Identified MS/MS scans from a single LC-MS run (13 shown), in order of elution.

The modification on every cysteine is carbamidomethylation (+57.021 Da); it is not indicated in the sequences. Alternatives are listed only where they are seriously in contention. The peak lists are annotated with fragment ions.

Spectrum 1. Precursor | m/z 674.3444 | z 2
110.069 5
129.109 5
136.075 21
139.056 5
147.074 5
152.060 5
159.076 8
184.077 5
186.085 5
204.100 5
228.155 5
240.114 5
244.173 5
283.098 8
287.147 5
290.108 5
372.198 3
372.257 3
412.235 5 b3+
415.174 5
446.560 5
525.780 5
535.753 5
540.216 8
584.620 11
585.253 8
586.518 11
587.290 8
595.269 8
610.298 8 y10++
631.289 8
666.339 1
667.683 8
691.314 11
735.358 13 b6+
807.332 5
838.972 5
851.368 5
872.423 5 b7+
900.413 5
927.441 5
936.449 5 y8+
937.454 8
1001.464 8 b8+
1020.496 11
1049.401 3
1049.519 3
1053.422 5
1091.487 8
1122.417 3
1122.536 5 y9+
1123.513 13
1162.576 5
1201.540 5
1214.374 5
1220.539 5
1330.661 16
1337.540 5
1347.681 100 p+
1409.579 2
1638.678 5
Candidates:
1. KPWAHDHESIK (prob. 0.90)
Calculated monoisotopic mass: 1346.6731 Da | Precursor error: +0.8 ppm | Bond coverage: 6 of 10 | Taxon: Cucumis melo | Residues whose order the peaks leave open: A4-D6, S9-K11

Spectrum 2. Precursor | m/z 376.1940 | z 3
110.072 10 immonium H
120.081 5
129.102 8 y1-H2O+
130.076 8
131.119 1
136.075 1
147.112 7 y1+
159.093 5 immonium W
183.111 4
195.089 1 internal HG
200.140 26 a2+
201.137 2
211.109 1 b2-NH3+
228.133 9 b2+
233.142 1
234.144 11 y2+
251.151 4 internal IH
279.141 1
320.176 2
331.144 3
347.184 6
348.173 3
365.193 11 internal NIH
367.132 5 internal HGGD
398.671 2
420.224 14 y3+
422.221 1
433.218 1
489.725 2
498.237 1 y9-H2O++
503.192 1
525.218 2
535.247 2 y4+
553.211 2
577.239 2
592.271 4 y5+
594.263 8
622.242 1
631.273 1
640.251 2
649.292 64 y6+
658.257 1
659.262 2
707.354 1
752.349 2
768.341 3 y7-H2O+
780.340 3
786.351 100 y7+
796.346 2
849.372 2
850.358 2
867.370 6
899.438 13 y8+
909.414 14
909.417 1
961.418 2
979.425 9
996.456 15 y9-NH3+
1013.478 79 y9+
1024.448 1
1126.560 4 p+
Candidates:
1. INIHGGDWSK (prob. 0.99)
Calculated monoisotopic mass: 1125.5567 Da | Precursor error: +3.1 ppm | Bond coverage: 9 of 9 | Taxon: Cucumis melo | Residues whose order the peaks leave open: none

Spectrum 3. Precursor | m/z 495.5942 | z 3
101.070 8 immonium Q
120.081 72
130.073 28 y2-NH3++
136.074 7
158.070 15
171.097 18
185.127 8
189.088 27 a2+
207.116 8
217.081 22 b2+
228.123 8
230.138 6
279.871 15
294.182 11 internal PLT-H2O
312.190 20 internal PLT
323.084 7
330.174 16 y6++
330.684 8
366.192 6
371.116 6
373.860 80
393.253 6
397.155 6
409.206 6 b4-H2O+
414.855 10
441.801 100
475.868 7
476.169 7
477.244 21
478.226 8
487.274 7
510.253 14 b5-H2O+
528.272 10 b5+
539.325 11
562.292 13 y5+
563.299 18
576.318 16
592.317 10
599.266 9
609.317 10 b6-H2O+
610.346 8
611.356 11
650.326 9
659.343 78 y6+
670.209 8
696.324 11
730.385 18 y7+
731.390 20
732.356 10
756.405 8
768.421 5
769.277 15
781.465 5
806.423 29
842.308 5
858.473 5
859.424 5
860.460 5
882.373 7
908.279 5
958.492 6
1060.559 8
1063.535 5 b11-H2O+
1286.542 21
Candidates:
1. SEPLTVQAPGTQTR (prob. 0.90)
Calculated monoisotopic mass: 1483.7631 Da | Precursor error: -1.5 ppm | Bond coverage: 5 of 13 | Residues whose order the peaks leave open: S1-E2, P3-T5, V6-Q7, G10-R14

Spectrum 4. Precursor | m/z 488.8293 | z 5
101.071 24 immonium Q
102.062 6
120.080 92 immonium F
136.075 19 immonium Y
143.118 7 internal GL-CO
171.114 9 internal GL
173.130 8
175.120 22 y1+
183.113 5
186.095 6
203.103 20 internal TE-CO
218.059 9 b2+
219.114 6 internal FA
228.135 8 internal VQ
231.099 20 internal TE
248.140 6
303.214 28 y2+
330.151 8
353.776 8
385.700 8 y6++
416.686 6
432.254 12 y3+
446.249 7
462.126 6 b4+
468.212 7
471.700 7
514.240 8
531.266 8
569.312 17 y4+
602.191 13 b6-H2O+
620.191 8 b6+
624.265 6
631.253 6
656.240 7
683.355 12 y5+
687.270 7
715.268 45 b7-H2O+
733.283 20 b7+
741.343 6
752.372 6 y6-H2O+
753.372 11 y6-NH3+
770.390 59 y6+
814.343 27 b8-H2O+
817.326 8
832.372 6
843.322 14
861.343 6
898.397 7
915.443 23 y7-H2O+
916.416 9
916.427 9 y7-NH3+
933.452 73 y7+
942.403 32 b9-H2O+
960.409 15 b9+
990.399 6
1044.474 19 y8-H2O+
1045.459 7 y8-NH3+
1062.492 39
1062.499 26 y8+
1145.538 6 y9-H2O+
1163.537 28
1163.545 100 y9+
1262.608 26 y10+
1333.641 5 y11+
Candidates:
1. GCEDTGLVQFAVTEYSNHEKR (prob. 0.99)
Calculated monoisotopic mass: 2439.1125 Da | Precursor error: -1.0 ppm | Bond coverage: 16 of 20 | Taxon: Cucumis melo | Residues whose order the peaks leave open: G1-C2, E3-D4, T5-G6, V8-Q9

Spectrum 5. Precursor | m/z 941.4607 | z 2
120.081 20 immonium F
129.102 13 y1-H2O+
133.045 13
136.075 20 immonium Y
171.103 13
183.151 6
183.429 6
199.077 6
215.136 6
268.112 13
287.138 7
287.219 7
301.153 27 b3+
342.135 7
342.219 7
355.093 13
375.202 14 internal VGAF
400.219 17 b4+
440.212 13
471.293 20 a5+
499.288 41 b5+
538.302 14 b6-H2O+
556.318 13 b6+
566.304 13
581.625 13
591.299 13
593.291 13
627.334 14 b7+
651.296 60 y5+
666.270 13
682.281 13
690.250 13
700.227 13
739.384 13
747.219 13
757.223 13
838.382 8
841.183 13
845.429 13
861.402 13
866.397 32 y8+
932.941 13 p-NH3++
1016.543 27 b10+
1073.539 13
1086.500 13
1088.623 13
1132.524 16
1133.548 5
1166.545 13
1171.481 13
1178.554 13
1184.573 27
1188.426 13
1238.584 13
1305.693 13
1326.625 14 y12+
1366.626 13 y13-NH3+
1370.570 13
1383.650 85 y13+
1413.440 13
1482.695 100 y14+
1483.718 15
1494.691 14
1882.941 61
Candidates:
1. DGKVVGAFLEGGTPDEYK (prob. 0.90)
Calculated monoisotopic mass: 1880.9156 Da | Precursor error: -4.7 ppm | Bond coverage: 7 of 17 | Taxon: Cucumis melo | Residues whose order the peaks leave open: D1-K3, F8-E10, G11-T13, P14-K18

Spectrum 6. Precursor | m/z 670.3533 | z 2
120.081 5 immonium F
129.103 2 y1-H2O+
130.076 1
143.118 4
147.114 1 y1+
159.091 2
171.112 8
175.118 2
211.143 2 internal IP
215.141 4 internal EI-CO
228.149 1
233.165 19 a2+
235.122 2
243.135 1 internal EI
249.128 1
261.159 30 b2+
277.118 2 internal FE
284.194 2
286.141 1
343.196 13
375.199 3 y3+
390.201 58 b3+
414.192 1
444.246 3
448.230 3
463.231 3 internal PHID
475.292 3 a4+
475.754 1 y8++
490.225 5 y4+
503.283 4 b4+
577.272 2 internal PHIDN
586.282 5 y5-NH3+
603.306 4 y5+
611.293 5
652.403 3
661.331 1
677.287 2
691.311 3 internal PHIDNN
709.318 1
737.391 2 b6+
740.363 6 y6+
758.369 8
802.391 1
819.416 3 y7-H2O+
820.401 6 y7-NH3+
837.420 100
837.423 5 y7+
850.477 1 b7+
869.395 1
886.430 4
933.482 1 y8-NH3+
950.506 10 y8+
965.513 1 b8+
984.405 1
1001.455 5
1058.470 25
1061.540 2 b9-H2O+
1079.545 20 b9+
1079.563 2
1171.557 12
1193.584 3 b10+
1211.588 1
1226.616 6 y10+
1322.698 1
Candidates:
1. LFEIPHIDNNK (prob. 0.99)
Calculated monoisotopic mass: 1338.6932 Da | Precursor error: -0.9 ppm | Bond coverage: 10 of 10 | Taxon: Cucumis melo | Residues whose order the peaks leave open: none

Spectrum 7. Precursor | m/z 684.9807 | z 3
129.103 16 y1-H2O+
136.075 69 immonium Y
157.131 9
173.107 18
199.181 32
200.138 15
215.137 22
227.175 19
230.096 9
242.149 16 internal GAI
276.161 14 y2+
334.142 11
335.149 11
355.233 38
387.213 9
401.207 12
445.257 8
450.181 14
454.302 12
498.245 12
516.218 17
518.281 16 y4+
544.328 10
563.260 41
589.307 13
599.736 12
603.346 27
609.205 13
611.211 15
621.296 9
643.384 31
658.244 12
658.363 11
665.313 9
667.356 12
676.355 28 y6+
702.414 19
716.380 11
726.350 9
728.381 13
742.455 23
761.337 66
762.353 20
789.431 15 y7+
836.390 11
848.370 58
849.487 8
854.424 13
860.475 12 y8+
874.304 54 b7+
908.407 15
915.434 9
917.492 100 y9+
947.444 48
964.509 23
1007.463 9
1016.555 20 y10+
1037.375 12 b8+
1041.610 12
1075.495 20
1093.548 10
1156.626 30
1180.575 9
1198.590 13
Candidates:
1. YCGYNTDYVGAISAIEEK (prob. 0.90)
Calculated monoisotopic mass: 2051.9146 Da | Precursor error: +2.7 ppm | Bond coverage: 8 of 17 | Residues whose order the peaks leave open: Y1-D7, S13-A14, I15-E16, E17-K18

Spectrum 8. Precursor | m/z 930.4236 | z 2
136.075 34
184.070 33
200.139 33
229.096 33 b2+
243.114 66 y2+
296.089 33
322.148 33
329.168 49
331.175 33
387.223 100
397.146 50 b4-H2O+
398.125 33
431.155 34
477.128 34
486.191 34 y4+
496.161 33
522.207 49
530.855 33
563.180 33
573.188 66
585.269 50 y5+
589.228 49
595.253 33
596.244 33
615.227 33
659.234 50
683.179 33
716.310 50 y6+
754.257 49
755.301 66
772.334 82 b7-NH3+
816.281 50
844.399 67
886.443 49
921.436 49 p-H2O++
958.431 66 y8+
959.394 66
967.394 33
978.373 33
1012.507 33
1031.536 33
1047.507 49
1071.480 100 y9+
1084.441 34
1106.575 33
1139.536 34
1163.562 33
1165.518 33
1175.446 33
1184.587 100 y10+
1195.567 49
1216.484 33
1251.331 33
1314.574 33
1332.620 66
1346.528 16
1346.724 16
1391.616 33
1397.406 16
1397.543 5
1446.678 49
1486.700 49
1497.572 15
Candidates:
1. NNEGNFLLNQMVQDHS (prob. 0.90)
Calculated monoisotopic mass: 1858.8268 Da | Precursor error: +3.1 ppm | Bond coverage: 8 of 15 | Residues whose order the peaks leave open: E3-F6, N9-Q10, Q13-D14, H15-S16

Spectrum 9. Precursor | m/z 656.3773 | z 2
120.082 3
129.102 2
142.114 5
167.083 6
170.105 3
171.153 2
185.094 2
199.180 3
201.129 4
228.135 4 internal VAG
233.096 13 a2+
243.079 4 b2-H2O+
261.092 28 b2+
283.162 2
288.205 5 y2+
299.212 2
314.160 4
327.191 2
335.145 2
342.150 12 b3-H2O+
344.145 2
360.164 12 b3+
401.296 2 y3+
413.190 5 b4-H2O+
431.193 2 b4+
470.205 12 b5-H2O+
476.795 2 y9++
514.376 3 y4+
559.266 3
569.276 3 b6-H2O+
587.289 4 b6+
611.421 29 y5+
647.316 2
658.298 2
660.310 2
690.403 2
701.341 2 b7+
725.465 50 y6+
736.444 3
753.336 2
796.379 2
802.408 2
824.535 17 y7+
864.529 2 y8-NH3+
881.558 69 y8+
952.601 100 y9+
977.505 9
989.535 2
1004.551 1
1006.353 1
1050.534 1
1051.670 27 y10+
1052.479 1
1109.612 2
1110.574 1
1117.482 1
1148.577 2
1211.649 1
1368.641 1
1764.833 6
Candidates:
1. EMVAGVNPLIIR (prob. 0.99)
Calculated monoisotopic mass: 1310.7380 Da | Precursor error: +1.5 ppm | Bond coverage: 9 of 11 | Residues whose order the peaks leave open: E1-M2, I11-R12

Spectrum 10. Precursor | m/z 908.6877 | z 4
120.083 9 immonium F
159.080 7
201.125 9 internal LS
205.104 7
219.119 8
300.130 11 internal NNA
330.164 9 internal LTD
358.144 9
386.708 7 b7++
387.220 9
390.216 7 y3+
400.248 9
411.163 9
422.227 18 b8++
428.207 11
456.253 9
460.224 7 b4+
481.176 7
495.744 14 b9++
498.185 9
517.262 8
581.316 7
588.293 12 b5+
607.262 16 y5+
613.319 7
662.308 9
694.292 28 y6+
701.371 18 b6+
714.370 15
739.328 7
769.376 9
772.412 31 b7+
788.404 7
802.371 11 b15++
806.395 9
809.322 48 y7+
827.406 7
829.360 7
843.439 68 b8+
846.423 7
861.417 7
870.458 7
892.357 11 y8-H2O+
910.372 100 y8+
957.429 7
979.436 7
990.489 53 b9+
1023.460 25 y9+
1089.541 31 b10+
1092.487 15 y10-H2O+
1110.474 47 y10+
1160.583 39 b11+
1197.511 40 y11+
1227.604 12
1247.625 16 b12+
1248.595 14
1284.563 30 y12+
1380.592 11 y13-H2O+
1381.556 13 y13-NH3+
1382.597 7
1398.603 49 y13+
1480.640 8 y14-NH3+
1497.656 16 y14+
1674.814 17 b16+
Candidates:
1. HPPQQLAAM[+15.9949]VASQNNAFLSIVNSSSLTDSGCNTR (prob. 0.99)
Calculated monoisotopic mass: 3630.7155 Da | Precursor error: +1.7 ppm | Bond coverage: 22 of 33 | Taxon: Cucumis melo | Residues whose order the peaks leave open: H1-Q4, Q13-N15, F17-I20, G30-C31, N32-R34

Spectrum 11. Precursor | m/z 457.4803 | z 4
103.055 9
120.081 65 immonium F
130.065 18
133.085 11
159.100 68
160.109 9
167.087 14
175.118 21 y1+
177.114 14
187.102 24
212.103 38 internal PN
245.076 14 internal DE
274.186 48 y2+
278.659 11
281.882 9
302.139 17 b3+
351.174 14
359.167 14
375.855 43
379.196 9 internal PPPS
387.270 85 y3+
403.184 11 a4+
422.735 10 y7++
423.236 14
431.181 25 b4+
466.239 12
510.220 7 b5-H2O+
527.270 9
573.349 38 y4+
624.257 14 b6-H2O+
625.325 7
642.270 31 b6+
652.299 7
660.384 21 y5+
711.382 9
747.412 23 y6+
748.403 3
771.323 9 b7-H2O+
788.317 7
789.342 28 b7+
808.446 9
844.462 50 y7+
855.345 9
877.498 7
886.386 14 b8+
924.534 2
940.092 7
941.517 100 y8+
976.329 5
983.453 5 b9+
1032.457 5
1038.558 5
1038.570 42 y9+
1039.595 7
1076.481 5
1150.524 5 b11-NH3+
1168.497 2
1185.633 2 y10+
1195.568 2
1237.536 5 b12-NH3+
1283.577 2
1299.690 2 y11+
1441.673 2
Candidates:
1. SVDEPNFPPPSSWLVR (prob. 0.99)
Calculated monoisotopic mass: 1825.8999 Da | Precursor error: -4.3 ppm | Bond coverage: 13 of 15 | Taxon: Cucumis melo | Residues whose order the peaks leave open: S1-D3

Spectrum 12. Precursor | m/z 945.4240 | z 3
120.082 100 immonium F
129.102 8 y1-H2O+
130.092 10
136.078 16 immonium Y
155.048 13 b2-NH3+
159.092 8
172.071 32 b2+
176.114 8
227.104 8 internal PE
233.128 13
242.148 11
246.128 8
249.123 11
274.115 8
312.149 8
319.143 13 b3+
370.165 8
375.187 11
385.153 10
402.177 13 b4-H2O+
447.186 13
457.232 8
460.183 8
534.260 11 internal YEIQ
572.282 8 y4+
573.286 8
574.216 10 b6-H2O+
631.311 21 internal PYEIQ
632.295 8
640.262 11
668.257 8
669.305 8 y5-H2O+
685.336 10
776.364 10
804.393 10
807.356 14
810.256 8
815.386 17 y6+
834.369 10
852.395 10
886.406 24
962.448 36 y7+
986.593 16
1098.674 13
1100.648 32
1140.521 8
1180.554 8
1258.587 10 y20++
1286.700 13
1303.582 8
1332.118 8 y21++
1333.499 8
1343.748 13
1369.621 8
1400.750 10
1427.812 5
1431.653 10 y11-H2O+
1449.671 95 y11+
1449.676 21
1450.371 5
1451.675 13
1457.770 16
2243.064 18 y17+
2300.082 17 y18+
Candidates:
1. GNFTDGPYEIQYPENFFKDDFYK (prob. 0.90)
Calculated monoisotopic mass: 2833.2548 Da | Precursor error: -1.6 ppm | Bond coverage: 8 of 22 | Residues whose order the peaks leave open: G1-N2, T4-D5, P7-Y12, P13-F16, K18-D19, D20-K23

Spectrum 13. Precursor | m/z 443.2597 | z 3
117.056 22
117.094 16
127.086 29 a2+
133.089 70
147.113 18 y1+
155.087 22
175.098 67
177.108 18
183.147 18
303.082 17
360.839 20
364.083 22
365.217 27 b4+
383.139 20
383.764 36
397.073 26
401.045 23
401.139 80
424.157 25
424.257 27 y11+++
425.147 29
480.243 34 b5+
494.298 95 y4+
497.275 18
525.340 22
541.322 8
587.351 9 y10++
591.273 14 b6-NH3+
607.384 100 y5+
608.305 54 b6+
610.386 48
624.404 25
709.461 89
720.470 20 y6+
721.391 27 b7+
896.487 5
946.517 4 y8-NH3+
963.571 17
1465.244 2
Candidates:
1. GPPLDQLLSFLK (prob. 0.99)
Calculated monoisotopic mass: 1326.7547 Da | Precursor error: +1.9 ppm | Bond coverage: 8 of 11 | Taxon: Cucumis melo | Residues whose order the peaks leave open: P3-L4, S9-L11

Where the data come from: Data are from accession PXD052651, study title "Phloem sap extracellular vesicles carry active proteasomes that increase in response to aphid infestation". The sample was obtained from Cucumis melo var. momordica. Experimental condition: material: phloem sap extracellular vesicles. Enzyme: trypsin. The instrument in this experiment was TripleTOF 5600.